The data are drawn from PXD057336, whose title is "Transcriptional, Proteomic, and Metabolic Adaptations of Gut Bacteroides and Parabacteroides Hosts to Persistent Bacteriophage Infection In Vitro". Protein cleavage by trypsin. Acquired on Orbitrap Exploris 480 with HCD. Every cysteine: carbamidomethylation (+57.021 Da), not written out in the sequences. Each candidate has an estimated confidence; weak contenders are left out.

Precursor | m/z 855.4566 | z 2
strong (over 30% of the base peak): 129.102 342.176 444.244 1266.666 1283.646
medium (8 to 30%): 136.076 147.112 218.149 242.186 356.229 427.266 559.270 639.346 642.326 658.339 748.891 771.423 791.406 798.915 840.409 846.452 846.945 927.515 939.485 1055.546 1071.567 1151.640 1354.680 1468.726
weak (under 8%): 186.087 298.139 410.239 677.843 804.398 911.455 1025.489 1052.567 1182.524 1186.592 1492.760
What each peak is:
147.112 y1
218.149 y2
444.244 y4
559.270 y5
658.339 y6
771.423 y7
927.515 y9
1071.567 y11
1186.592 y12
1283.646 y13
642.326 y13++
1354.680 y14
677.843 y14++
1468.726 y15
798.915 y16++
242.186 b2
356.229 b3
427.266 b4
639.346 b6
939.485 b10
1052.567 b11
1151.640 b12
1266.666 b13
1492.760 b15
129.102 y1-H2O
410.239 b4-NH3
846.452 precursor-H2O++
846.945 precursor-NH3++
186.087 internal NA
298.139 internal PEA
Shortlist:
* LKNAPDGSGVIVDPEAK (0.99)
Molecular formula: C74H124N20O26 | Calculated monoisotopic mass: 1708.8996 Da | Precursor mass error: -0.5 ppm | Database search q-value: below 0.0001 | From protein: Proline--tRNA ligase (proS, A0A139L347) | Location: 123-139 | Protein's organism: Bacteroides intestinalis | Measured neutral mass: 1708.899 Da